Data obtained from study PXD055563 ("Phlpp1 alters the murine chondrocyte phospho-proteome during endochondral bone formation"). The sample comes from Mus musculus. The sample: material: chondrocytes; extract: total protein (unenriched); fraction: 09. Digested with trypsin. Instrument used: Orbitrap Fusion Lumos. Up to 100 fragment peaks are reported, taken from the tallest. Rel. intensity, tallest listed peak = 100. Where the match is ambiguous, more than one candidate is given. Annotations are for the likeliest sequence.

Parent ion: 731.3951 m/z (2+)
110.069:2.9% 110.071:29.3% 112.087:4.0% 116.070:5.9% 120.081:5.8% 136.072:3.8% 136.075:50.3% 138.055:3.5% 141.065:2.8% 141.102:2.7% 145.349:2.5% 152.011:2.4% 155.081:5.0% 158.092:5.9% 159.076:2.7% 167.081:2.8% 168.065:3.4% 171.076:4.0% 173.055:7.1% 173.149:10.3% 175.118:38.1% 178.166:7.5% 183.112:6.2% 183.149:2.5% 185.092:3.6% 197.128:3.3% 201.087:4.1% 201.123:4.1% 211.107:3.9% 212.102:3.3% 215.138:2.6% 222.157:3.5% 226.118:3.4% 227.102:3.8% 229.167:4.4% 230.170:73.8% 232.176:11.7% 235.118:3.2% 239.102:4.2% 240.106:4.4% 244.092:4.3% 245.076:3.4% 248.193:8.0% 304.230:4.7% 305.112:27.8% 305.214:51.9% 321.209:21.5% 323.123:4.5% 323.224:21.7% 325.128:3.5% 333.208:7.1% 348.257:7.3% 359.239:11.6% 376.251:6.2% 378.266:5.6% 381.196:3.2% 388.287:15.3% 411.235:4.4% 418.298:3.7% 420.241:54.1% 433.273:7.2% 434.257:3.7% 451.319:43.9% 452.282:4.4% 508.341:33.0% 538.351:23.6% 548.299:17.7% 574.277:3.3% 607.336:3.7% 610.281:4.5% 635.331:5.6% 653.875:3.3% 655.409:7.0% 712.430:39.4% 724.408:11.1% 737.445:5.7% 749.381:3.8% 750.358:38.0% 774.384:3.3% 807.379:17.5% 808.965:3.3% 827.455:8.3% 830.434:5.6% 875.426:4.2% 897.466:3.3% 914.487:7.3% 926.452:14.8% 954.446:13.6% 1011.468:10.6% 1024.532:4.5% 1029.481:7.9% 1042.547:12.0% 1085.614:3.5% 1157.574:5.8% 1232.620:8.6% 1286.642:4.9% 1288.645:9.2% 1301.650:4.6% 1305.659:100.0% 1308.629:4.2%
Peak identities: 451.319 (y1 +K(tmtpro)) | 508.341 (y2 +G) | 655.409 (y3 +F) | 712.430 (y4 +G) | 827.455 (y5 +D) | 914.487 (y6 +S) | 1042.547 (y7 +Q) | 420.241 (b1 +(tmtpro)-D) | 548.299 (b2 +Q) | 635.331 (b3 +S) | 750.358 (b4 +D) | 807.379 (b5 +G) | 954.446 (b6 +F) | 1011.468 (b7 +G) | 897.466 (y6-NH3) | 1024.532 (y7-H2O) | 607.336 (a3) | 926.452 (a6) | 120.081 (imm F) | 305.214 (intact tag)
Hits: {"(tmtpro)-DQSDGFGK(tmtpro)": "99%"}
Modified residues: a TMTpro tag on the N-terminus and a TMTpro tag on K8; Chemical formula: C51[13C]14H102N12[15N]4O21; Calculated mass: 1460.7757 Da; Precursor error: -0.0 ppm; Explained intensity: 35%; Backbone bonds with an ion: 7 of 7; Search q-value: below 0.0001; Protein match: Scinderin (Scin, Q60604)